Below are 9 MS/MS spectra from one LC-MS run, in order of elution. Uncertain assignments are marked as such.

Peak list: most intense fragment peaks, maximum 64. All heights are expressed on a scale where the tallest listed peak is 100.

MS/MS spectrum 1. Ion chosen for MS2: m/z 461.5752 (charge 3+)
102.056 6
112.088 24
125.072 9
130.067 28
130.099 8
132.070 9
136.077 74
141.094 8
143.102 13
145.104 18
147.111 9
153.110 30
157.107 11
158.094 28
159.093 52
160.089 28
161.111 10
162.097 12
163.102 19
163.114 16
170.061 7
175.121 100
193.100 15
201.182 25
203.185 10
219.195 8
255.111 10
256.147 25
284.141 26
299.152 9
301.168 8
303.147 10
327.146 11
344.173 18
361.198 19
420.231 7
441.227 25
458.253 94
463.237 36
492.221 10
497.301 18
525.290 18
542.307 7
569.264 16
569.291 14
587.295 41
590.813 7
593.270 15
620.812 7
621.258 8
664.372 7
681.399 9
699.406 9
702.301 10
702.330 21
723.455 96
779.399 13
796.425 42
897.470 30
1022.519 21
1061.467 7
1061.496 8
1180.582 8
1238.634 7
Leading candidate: [iTRAQ8plex]-GYRDEPWR
Conf.: 95%
Modifications: an iTRAQ 8-plex tag on the N-terminus
Calculated monoisotopic mass: 1381.7046 Da
Mass error: -0.6 ppm
Bonds covered: 6 of 7
Peaks accounted for: Imm-E = 102.06 | Imm-R-17 = 112.09 | Imm-Y = 136.08 | y1-18 = 157.11 | y1-17 = 158.09 | Imm-W = 159.09 | y1 = 175.12 | PW-28 internal = 256.15 | PW internal = 284.14 | y2-17 = 344.17 | y2 = 361.20 | y3-17 = 441.23 | y3 = 458.25 | b5^2 = 463.24 | a2 = 497.30 | b2 = 525.29 | y4-18 = 569.29 | y4 = 587.30 | b3-17 = 664.37 | b3 = 681.40 | y5 = 702.33 | b4-17 = 779.40 | b4 = 796.43 | b6 = 1022.52

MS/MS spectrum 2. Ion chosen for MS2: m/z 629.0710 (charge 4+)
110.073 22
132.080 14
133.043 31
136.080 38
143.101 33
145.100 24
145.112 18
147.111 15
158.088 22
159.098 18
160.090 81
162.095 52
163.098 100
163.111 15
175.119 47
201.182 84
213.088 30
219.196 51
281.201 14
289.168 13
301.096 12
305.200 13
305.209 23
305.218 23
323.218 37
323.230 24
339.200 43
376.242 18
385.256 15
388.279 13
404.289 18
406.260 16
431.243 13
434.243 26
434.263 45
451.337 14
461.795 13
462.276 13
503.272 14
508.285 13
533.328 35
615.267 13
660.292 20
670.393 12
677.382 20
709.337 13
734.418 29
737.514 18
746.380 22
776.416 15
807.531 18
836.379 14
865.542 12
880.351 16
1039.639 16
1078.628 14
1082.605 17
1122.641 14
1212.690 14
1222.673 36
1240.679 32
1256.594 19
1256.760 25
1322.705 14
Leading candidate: no reliable match

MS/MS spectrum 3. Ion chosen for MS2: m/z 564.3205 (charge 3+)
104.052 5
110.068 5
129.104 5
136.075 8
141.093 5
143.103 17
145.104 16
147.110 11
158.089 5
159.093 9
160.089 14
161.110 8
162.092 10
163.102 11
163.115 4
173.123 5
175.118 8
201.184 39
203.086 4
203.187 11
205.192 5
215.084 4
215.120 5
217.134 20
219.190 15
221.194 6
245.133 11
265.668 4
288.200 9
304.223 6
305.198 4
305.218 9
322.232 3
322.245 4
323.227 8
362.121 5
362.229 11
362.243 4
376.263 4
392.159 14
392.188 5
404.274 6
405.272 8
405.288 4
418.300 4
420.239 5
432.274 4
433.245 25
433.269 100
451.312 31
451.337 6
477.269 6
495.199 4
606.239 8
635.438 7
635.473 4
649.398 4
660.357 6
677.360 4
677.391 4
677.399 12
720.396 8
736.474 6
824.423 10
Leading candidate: [iTRAQ8plex]-QPFM[Oxidation]MTALK[iTRAQ8plex]
Conf.: 75%
Lower-ranked matches: [iTRAQ8plex]-QPFMM[Oxidation]TALK[iTRAQ8plex] (5%)
Same sequence; the site is what is uncertain.
Peaks accounted for, assuming the first: Imm-M = 104.05 | PFM[Oxidation] internal = 392.16 | a1 = 405.27 | b1 = 433.27 | y1 = 451.31 | y3 = 635.44 | a3 = 649.40 | b3-17 = 660.36 | b3 = 677.39 | y4 = 736.47 | b4 = 824.42

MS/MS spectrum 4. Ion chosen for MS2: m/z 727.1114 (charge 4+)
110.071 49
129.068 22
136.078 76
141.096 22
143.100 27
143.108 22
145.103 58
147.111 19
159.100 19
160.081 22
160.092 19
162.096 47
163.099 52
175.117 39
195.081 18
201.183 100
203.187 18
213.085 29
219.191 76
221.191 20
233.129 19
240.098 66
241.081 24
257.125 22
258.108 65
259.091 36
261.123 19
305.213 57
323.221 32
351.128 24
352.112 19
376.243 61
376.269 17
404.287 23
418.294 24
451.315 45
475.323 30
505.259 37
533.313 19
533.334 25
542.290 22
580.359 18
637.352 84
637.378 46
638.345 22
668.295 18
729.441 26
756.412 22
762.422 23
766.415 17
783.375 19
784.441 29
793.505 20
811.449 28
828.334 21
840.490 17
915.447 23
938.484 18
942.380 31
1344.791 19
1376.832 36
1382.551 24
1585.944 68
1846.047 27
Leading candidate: [iTRAQ8plex]-AFNFYSGK[iTRAQ8plex]PDVENC[Carbamidomethyl]YGWSR
Conf.: 90%
Modifications: an iTRAQ 8-plex tag on the N-terminus, an iTRAQ 8-plex tag on K8 and carbamidomethylation on C14
Calculated monoisotopic mass: 2904.4115 Da
Mass error: +1.7 ppm
Bonds covered: 8 of 18
Peaks accounted for: Imm-Y = 136.08 | y1 = 175.12 | b1 = 376.24 | y4 = 505.26 | b3 = 637.35 | b8^2 = 762.42 | b4-18 = 766.42 | b4 = 784.44 | y6 = 828.33 | y7 = 942.38 | y11 = 1382.55

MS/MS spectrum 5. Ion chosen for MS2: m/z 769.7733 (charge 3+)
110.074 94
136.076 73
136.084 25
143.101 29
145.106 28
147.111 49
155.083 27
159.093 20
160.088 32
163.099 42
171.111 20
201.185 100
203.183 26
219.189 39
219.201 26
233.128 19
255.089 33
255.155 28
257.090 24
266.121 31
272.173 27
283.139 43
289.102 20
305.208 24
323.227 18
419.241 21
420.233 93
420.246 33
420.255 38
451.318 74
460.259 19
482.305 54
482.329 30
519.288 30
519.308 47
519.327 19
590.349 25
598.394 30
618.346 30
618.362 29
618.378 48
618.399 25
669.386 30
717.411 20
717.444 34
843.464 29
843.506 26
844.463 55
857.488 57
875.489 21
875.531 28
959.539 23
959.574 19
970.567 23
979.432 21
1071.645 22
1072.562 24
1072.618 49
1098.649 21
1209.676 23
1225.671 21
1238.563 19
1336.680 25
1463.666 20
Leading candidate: [iTRAQ8plex]-DVVVQNLHQIC[Carbamidomethyl]VFK[iTRAQ8plex]
Conf.: 99%
Modifications: an iTRAQ 8-plex tag on the N-terminus, carbamidomethylation on C11 and an iTRAQ 8-plex tag on K14
Calculated monoisotopic mass: 2306.3030 Da
Mass error: -2.1 ppm
Bonds covered: 11 of 13
Protein's organism: Oryza sativa
Peaks accounted for: Imm-H = 110.07 | b1 = 420.23 | y1 = 451.32 | b2 = 519.31 | y2 = 598.39 | y7^2 = 618.35 | b3 = 618.38 | b9^2 = 669.39 | b10-17^2 = 717.41 | b4 = 717.44 | y4 = 857.49 | b6 = 959.54 | y5 = 970.57 | b7 = 1072.62 | y6 = 1098.65 | b8 = 1209.68

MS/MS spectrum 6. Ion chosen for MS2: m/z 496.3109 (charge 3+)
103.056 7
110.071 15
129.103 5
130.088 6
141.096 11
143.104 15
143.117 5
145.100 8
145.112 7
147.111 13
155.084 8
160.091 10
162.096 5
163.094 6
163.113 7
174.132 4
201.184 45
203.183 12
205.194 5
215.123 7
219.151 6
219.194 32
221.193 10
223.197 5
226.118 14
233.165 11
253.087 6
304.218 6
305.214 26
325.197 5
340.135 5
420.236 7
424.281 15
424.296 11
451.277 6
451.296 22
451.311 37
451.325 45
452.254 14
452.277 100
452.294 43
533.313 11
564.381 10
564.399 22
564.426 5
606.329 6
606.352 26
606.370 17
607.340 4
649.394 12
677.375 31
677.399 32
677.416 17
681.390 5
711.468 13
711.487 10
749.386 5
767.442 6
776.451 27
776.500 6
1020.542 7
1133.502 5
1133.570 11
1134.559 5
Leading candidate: [iTRAQ8plex]-FPGAVFLK[iTRAQ8plex]
Conf.: 90%
Modifications: an iTRAQ 8-plex tag on the N-terminus and an iTRAQ 8-plex tag on K8
Calculated monoisotopic mass: 1485.9169 Da
Mass error: -4.0 ppm
Bonds covered: 6 of 7
Protein's organism: Oryza sativa
Peaks accounted for: PGA internal = 226.12 | a1 = 424.28 | y1 = 451.33 | b1 = 452.28 | y2 = 564.40 | b3 = 606.35 | a4 = 649.39 | b4 = 677.40 | y3 = 711.47 | b5 = 776.45

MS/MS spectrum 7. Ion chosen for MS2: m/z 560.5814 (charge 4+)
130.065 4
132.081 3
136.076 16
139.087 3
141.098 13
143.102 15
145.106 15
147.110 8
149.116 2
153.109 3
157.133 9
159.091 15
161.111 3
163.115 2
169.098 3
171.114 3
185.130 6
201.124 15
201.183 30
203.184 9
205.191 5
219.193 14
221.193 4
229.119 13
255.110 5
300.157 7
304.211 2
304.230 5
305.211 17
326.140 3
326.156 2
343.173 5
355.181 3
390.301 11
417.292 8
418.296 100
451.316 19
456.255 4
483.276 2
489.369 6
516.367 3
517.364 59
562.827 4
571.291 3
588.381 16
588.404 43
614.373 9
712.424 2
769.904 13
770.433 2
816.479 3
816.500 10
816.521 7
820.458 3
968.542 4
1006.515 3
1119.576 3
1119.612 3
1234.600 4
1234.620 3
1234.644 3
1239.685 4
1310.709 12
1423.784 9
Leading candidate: [iTRAQ8plex]-IVAIDLADRPAWYK[iTRAQ8plex]
Conf.: 99%
Modifications: an iTRAQ 8-plex tag on the N-terminus and an iTRAQ 8-plex tag on K14
Calculated monoisotopic mass: 2238.2986 Da
Mass error: -0.9 ppm
Bonds covered: 11 of 13
Peaks accounted for: Imm-Y = 136.08 | Imm-W = 159.09 | PA internal = 169.10 | ID-28 internal = 201.12 | ID internal = 229.12 | cleaved tag = 305.21 | ADR internal = 343.17 | a1 = 390.30 | b1 = 418.30 | y1 = 451.32 | y13^4 = 456.26 | a2 = 489.37 | b2 = 517.36 | y6^2 = 562.83 | b3 = 588.40 | y2 = 614.37 | y10^2 = 769.90 | b5 = 816.52 | y5 = 968.54 | y7 = 1239.69 | y8 = 1310.71 | y9 = 1423.78

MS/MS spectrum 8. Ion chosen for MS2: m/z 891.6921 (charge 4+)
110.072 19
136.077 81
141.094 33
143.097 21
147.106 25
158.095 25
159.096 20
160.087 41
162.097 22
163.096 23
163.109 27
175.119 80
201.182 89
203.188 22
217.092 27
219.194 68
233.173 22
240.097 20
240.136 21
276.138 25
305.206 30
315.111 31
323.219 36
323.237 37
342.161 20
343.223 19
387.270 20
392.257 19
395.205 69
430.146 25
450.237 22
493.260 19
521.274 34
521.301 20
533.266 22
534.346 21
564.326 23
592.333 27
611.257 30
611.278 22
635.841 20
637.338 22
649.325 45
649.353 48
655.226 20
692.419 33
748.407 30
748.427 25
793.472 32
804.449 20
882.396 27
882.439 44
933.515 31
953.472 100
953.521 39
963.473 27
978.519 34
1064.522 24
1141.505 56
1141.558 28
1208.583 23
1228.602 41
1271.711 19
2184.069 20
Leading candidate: [iTRAQ8plex]-SEAGVTEYFDEK[iTRAQ8plex]NEQFQC[Carbamidomethyl]TGTFVIR
Conf.: 99%
Modifications: an iTRAQ 8-plex tag on the N-terminus, an iTRAQ 8-plex tag on K12 and carbamidomethylation on C18
Calculated monoisotopic mass: 3562.7500 Da
Mass error: -3.0 ppm
Bonds covered: 12 of 24
Peaks accounted for: Imm-Y = 136.08 | y1-17 = 158.10 | y1 = 175.12 | y3 = 387.27 | y4 = 534.35 | a3 = 564.33 | b3 = 592.33 | b4 = 649.35 | y6 = 692.42 | b5 = 748.41 | y7 = 793.47 | y8 = 953.47 | b7 = 978.52 | y9-17 = 1064.52 | b8 = 1141.56 | y10 = 1228.60

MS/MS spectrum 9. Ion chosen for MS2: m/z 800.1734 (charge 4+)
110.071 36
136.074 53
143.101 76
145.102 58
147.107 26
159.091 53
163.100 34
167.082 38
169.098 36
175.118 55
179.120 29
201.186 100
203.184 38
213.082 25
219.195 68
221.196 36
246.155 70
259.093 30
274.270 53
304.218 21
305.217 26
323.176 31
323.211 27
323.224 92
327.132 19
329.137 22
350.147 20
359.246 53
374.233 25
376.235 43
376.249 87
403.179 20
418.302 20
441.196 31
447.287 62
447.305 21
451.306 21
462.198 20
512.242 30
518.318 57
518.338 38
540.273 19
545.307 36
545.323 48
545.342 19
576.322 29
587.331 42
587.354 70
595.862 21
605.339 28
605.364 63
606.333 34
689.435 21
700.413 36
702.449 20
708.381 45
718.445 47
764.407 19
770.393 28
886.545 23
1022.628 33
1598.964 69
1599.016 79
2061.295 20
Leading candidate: no reliable match

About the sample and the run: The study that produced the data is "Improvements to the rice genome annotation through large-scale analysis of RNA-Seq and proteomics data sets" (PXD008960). The specimen is from Oryza sativa. Proteogenomic meta-analysis re-searching nine public rice proteomics data sets against a database built from 29 RNA-Seq data sets plus official annotations, to find novel peptides that improve the rice genome annotation. No experimental groups are compared. Protein cleavage by trypsin.